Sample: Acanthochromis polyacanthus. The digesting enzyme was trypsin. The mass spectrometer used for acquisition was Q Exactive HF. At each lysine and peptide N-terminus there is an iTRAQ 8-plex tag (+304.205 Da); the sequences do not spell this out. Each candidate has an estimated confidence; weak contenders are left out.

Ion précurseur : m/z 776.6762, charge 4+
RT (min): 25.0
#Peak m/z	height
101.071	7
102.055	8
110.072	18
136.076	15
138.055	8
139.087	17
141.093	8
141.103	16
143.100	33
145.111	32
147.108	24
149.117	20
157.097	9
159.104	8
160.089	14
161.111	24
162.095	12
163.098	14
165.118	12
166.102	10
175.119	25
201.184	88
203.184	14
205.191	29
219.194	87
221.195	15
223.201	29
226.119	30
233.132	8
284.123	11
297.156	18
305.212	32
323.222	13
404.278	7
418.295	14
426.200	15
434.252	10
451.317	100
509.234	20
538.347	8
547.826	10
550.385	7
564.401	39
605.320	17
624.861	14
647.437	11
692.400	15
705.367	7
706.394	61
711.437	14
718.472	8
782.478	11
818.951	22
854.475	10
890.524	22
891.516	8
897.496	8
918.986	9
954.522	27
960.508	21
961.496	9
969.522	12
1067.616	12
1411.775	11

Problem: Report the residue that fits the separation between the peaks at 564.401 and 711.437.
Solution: Observed 147.036, residue mass 147.035, matched to methionine (M) with oxidation.

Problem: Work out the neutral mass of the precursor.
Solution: It comes to 3102.676 Da, via (m/z − 1.00728) × 4.

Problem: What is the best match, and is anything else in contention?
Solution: GQDKGPGYPQAETVLGDAM[Oxidation]LK - confident

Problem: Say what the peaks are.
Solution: 451.317 y1, 706.394 b8(2+), 564.401 y2, 305.212 cleaved tag, 954.522 y6, 890.524 y6-CH4SO, 818.951 b10(2+), 960.508 b13-H2O(2+), 297.156 internal PQA, 605.320 b3, 136.076 imm. Y, 426.200 internal PQAE, 624.861 b7(2+), 711.437 y3, 1067.616 y7, 969.522 b13(2+), 1411.775 b8, 647.437 y3-CH4SO, 782.478 y4, 547.826 b5(2+), 854.475 b11(2+), 918.986 b12(2+), 897.496 y5, 718.472 y4-CH4SO, 102.055 imm. E, 101.071 imm. Q

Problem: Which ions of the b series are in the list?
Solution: b3, b5, b7, b8, b10, b11, b12 and b13.

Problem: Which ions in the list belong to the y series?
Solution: y1, y2, y3, y4, y5, y6 and y7.

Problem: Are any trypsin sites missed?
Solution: Missed cleavages: 1; C-terminal to K4.